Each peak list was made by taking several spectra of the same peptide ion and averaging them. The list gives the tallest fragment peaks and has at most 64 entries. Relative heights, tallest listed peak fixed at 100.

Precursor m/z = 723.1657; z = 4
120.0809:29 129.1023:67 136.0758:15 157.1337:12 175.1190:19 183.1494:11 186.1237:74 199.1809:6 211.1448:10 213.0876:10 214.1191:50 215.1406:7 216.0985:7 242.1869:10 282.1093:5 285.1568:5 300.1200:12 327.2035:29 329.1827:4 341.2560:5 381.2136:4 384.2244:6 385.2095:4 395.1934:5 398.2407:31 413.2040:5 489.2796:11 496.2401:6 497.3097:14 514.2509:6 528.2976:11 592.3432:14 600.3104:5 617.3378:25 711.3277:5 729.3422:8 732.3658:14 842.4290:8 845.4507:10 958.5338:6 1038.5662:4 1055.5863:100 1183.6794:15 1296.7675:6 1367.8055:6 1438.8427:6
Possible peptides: {"NVIAVPDSLTSQLLAALKPLIDQGGLSR": "high"}
Molecular formula: C128H221N35O40
Matched intensity: 75%
Backbone bonds with an ion: 15 of 27
Protein's organism: Escherichia coli
Stretches of unproven order: N1-V2, P6-L14, G24-S27
Peak labels: y1 +R 175.1190, y5 489.2796, y6 +Q 617.3378, y7 +D 732.3658, y8 +I 845.4507, y9 +L 958.5338, y10 +P 1055.5863, y10²⁺ 528.2976, y11 +K 1183.6794, y11²⁺ 592.3432, y12 +L 1296.7675, y13 +A 1367.8055, y14 +A 1438.8427, b2 +NV 214.1191, b3 +I 327.2035, b4 +A 398.2407, b5 +V 497.3097, y6-NH3 600.3104, y10-NH3 1038.5662, b4-NH3 381.2136, a2 186.1237, int PL-CO 183.1494, int PL 211.1448, int PD 213.0876, int LT 215.1406, int SQ 216.0985, int LK 242.1869, int PDS-H2O 282.1093, int PDS 300.1200, int SQL 329.1827, int PDSL 413.2040, int PDSLT 514.2509

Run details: The analysed material came from Escherichia coli. Peptide fragmentation: HCD.